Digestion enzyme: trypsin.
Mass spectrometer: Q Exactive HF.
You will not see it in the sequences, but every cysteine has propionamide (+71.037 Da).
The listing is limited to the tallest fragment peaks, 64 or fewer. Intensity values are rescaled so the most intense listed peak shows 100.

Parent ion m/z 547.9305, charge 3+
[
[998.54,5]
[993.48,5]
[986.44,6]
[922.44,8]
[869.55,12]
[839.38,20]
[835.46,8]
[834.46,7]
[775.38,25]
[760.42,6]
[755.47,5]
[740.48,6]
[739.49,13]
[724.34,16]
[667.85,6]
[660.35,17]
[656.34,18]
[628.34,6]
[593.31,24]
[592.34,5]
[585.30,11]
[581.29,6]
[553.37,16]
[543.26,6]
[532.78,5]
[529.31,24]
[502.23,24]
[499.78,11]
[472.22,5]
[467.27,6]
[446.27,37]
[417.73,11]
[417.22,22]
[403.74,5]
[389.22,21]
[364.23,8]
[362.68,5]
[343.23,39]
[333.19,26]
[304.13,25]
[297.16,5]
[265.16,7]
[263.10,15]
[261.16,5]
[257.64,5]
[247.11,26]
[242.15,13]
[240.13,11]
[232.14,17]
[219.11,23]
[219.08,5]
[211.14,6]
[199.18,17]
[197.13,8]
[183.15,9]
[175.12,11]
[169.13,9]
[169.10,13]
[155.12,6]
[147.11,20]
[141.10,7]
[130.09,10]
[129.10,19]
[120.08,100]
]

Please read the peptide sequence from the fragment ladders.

With m/z 547.9305 and charge 3+, the precursor has a neutral mass of 1640.770 Da.

From a start of water plus a proton (19.018), the y ions read from the C-terminal end:
y1 175.12: +156.10 = R
y2 232.14: +57.02 = G
y3 333.19: +101.05 = T
y4 446.27: +113.08 = L/I
y5 593.31: +147.04 = M(+15.99)
y6 724.34: +131.03 = M
y7 839.38: +115.04 = D
y8 986.44: +147.06 = F
MH+ minus the last y ion: 655.34 = residues left unassigned

b ladder (N-terminus first), start = proton (1.007):
b2 247.11: +246.10 = a gap, perhaps M(+15.99) + V
b3 304.13: +57.02 = G
b4 417.22: +113.09 = L/I
b6 585.30: +168.08 = a gap, perhaps A + P
b7 656.34: +71.04 = A

Reading, N- to C-terminus: [246.10 Da]GL[168.08 Da]AFDMM[Oxidation]LTGR (unresolved stretches are given as masses). L = Leu or Ile.

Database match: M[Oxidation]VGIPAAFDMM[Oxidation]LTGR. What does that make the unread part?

- M[Oxidation]V: calculated 246.104, observed 246.10
- PA: calculated 168.090, observed 168.08
Total: 1640.772 Da calculated, 1640.770 Da from the precursor.

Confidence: 0.98
Fragment ions: 120.08 is F immonium, 141.10 is int(PA-CO), 169.10 is int(PA), 175.12 is y1, 183.15 is int(IP-CO), 211.14 is int(IP), 219.11 is a2, 232.14 is y2, 240.13 is b3-CH4SO, 247.11 is b2, 263.10 is int(FD), 265.16 is y5-CH4SO++, 297.16 is y5++, 304.13 is b3, 333.19 is y3, 362.68 is y6++, 389.22 is a4, 417.22 is b4, 446.27 is y4, 502.23 is int(PAAFD), 529.31 is y5-CH4SO, 585.30 is b6, 592.34 is b7-CH4SO, 593.31 is y5, 628.34 is a7, 656.34 is b7, 660.35 is y6-CH4SO, 724.34 is y6, 775.38 is y7-CH4SO, 839.38 is y7, 922.44 is y8-CH4SO, 986.44 is y8, 993.48 is y9-CH4SO
Probably co-isolated: LLHYLGHVMVNGPTTPIPVK, 4+, precursor 547.31. Ions: 147.11 is y1, 343.23 is y3, 364.23 is b3, 553.37 is y5, 755.47 is y7, 834.46 is b7